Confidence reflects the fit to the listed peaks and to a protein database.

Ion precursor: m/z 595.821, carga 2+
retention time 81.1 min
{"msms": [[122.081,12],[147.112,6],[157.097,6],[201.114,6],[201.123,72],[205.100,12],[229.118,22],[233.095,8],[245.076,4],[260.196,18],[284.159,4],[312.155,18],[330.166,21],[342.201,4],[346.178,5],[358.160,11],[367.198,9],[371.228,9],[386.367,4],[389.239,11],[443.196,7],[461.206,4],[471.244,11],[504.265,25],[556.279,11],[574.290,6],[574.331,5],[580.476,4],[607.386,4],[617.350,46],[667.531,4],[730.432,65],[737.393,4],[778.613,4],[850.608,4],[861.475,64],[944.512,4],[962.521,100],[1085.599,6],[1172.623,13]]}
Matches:
1. DLTMLLDELK, 0.99
Chemical formula: C52H91N11O18S
Calculated mass: 1189.6264 Da
Intensity explained: 86%
Protein: UPF0340 protein SAV2114 (SAV2114, Q99SE4)
Neutral mass: 1189.627 Da
Labelled peaks: {"y1": 147.112, "a2": 201.123, "internal TM-CO": 205.100, "b2": 229.118, "internal TM": 233.095, "internal DE": 245.076, "y2": 260.196, "b3-H2O": 312.155, "b3": 330.166, "internal LLD": 342.201, "internal LTM": 346.178, "internal LDE": 358.160, "y3-H2O": 371.228, "y3": 389.239, "b4-H2O": 443.196, "b4": 461.206, "internal LLDE": 471.244, "y4": 504.265, "b5-H2O": 556.279, "b5": 574.290, "y5": 617.350, "y6": 730.432, "y7": 861.475, "y8-H2O": 944.512, "y8": 962.521}

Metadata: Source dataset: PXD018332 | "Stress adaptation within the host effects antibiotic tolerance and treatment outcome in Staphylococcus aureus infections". The specimen is from Staphylococcus aureus. The digesting enzyme was trypsin. Run on Q Exactive.